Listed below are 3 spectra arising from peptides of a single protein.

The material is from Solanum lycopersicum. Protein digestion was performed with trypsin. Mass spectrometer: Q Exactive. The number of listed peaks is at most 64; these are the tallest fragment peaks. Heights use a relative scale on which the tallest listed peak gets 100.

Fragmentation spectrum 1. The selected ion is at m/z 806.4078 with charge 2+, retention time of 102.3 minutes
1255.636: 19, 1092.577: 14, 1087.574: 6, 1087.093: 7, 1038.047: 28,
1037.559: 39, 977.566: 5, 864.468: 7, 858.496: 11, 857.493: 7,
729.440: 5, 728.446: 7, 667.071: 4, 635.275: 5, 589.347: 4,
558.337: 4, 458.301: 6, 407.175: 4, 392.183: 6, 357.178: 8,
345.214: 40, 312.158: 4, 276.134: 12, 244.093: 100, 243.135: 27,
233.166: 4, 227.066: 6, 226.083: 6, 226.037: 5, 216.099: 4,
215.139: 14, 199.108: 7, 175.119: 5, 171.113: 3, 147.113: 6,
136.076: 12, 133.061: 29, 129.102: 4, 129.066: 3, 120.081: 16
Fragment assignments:
y1	147.113
y3	345.214
y4	458.301
y5	589.347
y7	864.468
y8	977.566
y9	1092.577
y10	1255.636
b2	244.093
b3	357.178
b5	635.275
y1-H2O	129.102
b2-H2O	226.083
b2-NH3	227.066
a2	216.099
int. PT-CO	171.113
int. PT	199.108
int. FQ	276.134
int. IYD	392.183
int. FQM	407.175
imm. F	120.081
imm. Y	136.076
ID: DQIYDIFQMLPTK, probability 99%

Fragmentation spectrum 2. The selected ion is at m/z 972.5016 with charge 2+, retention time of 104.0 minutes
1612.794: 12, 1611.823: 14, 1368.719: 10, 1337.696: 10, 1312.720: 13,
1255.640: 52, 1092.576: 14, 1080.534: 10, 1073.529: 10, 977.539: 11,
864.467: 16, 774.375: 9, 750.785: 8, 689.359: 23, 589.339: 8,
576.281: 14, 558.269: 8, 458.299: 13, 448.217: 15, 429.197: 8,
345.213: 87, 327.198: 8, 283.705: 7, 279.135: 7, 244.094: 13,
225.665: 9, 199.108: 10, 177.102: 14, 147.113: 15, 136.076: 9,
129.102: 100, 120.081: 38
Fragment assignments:
y1	147.113
y3	345.213
y4	458.299
y5	589.339
y7	864.467
y8	977.539
y9	1092.576
y10	1255.640
y11	1368.719
y13	1611.823
b4	448.217
b5	576.281
b6	689.359
b9	1080.534
y1-H2O	129.102
y3-H2O	327.198
b5-H2O	558.269
a2	177.102
int. PT	199.108
int. DQ	244.094
imm. F	120.081
imm. Y	136.076
ID: GFKDQIYDIFQMLPTK, probability 99%

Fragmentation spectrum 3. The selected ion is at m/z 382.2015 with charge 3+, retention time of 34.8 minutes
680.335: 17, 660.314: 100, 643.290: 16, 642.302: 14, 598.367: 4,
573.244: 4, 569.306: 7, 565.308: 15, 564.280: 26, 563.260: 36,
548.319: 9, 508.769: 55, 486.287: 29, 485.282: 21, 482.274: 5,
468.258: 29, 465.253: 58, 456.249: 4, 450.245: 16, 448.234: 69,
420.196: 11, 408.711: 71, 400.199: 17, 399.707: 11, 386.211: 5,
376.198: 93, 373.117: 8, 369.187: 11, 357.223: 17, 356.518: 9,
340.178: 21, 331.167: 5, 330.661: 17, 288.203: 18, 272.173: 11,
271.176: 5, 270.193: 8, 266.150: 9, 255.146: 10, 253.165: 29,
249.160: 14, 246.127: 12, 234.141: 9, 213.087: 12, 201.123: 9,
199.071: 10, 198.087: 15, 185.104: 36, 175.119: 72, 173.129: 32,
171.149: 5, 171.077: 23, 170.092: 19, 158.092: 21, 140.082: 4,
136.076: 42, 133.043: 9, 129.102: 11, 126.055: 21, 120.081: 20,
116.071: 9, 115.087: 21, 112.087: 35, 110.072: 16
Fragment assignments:
y1	175.119
y2	288.203
y3	448.234
y4	563.260
y5	660.314
y5++	330.661
y6++	408.711
y7++	465.253
y8++	508.769
b4	485.282
y1-NH3	158.092
y2-H2O	270.193
y2-NH3	271.176
y5-H2O	642.302
y5-NH3	643.290
y6-H2O++	399.707
y6-NH3++	400.199
y7-H2O++	456.249
b2-H2O	198.087
b2-NH3	199.071
b4-NH3	468.258
b4-H2O++	234.141
b5-NH3	565.308
b6-NH3	680.335
b6-H2O++	340.178
b7-H2O++	420.196
precursor-H2O+++	376.198
int. SL-CO	173.129
int. SL	201.123
int. PD	213.087
int. SLR	357.223
int. RPD	369.187
int. PDC(+57.02)	373.117
int. LRPD	482.274
imm. R-NH3	112.087
imm. C(cam)	133.043
ID: QSLRPDC(+57.02)LR, probability 99%

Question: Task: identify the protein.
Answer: RNA helicase (LOC101244494, A0A3Q7GY20).

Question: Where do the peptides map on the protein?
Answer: QSLRPDCLR (179-187), GFKDQIYDIFQMLPTK (201-216), DQIYDIFQMLPTK (204-216).

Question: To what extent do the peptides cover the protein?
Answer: The sequence coverage is 25 of 416 residues, equal to 6%.